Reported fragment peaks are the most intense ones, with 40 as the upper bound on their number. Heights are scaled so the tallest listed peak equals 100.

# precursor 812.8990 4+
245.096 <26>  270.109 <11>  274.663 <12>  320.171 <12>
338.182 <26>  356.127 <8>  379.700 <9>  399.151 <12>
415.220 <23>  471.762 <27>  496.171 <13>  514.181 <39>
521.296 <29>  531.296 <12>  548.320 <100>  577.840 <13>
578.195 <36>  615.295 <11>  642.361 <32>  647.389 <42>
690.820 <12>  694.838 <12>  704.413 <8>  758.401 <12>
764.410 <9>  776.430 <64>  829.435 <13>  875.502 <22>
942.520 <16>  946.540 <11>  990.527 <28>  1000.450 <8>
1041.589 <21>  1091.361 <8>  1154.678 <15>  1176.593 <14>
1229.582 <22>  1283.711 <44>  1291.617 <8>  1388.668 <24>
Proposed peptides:
#1 SLHPSVHALVLEPM[+15.9949]MSDPDGEDVEVPYIR [80%]
#2 SLHPSVHALVLEPMM[+15.9949]SDPDGEDVEVPYIR [15%]
Protein match: E1 ubiquitin-activating enzyme (uba-1, Q27481) | Protein's organism: Caenorhabditis elegans | Measured neutral mass: 3247.567 Da
Ion assignments for the leading candidate:
245.096 <26>(int. PM[+15.9949])  270.109 <11>(int. PDG)  274.663 <12>(y4++)  320.171 <12>(b3-H2O)
338.182 <26>(b3)  356.127 <8>(?)  379.700 <9>(b7++)  399.151 <12>(int. PDGE)
415.220 <23>(b8++)  471.762 <27>(b9++)  496.171 <13>(?)  514.181 <39>(int. PDGED)
521.296 <29>(b10++)  531.296 <12>(y4-NH3)  548.320 <100>(y4)  577.840 <13>(b11++)
578.195 <36>(int. PM[+15.9949]MSD)  615.295 <11>(?)  642.361 <32>(b12++)  647.389 <42>(y5)
690.820 <12>(?)  694.838 <12>(y12++)  704.413 <8>(?)  758.401 <12>(b7)
764.410 <9>(b14++)  776.430 <64>(y6)  829.435 <13>(b8)  875.502 <22>(y7)
942.520 <16>(b9)  946.540 <11>(?)  990.527 <28>(y8)  1000.450 <8>(?)
1041.589 <21>(b10)  1091.361 <8>(?)  1154.678 <15>(b11)  1176.593 <14>(y10)
1229.582 <22>(?)  1283.711 <44>(b12)  1291.617 <8>(y11)  1388.668 <24>(y12)

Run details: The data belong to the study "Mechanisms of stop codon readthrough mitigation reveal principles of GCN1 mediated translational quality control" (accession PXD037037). The study's record names Caenorhabditis elegans and Homo sapiens. Protease used: trypsin. For these measurements the instrument was Q Exactive HF and fragmentation was done by HCD.